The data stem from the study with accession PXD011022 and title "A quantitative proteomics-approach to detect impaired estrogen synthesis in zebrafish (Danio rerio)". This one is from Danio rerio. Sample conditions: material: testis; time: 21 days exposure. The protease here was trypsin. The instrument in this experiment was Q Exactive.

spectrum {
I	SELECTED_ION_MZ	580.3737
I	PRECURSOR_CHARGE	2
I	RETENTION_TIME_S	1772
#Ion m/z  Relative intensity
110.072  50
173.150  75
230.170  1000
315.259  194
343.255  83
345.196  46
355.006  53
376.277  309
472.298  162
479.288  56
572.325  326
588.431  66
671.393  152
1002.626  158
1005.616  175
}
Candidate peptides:
1) (+229.16)-IGGDVLK(+229.16), 95%
Modifications: a TMT 6/10/11-plex tag on the N-terminus and a TMT 6/10/11-plex tag on K7
Monoisotopic mass: 1158.7378 Da
Share of listed intensity explained: 73%
Bonds covered: 4 of 6
Source protein: Adenylyl cyclase-associated protein (cap1, Q6YBS2)
Residues whose order the peaks leave open: G2-D4
Peak labels: 376.277 y1, 588.431 y3, 343.255 b1, 572.325 b4, 671.393 b5, 315.259 a1, 230.170 whole tag